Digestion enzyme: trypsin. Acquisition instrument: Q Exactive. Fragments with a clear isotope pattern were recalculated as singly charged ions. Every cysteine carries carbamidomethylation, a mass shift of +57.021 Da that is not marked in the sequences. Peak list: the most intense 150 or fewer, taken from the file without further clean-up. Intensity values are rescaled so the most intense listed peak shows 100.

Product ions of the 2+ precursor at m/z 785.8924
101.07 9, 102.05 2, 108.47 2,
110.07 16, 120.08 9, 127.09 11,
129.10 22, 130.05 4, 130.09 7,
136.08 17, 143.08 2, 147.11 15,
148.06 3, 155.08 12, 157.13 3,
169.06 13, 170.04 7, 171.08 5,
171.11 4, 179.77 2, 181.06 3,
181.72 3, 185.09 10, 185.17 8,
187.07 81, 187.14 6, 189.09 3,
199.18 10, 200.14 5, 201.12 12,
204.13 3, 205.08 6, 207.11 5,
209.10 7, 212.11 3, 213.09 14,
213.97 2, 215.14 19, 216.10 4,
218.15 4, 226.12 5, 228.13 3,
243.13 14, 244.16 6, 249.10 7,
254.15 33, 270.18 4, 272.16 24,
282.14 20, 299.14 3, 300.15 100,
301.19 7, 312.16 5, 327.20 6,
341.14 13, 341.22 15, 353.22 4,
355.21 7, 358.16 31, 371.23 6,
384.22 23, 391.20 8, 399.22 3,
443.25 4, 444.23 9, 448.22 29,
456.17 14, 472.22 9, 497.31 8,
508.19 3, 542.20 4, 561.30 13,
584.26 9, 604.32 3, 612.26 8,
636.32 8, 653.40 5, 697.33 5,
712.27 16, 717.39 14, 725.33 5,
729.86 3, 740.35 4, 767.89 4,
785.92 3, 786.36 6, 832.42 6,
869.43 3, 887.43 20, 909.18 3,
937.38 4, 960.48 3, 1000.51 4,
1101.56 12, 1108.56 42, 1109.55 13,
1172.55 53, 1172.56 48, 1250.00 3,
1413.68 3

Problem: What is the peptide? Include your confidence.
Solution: {"EGIVPDQDGVIGPM[Oxidation]K": "99%"}

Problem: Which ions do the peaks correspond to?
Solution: 101.07 [immonium Q], 102.05 [a1], 129.10 [y1-H2O], 130.09 [y1-NH3], 147.11 [y1], 169.06 [b2-H2O], 187.07 [b2], 270.18 [internal-GIV], 272.16 [a3], 282.14 [b3-H2O], 300.15 [b3], 312.16 [internal-VPD], 327.20 [y3-CH4SO], 341.14 [internal-PDQ], 371.23 [a4], 384.22 [y4-CH4SO], 391.20 [y3], 399.22 [b4], 448.22 [y4], 456.17 [internal-PDQD], 497.31 [y5-CH4SO], 561.30 [y5], 604.32 [y12-CH4SO++], 612.26 [internal-PDQDGV], 636.32 [y12++], 653.40 [y7-CH4SO], 717.39 [y7], 832.42 [y8], 960.48 [y9], 1108.56 [y11-CH4SO], 1172.56 [y11]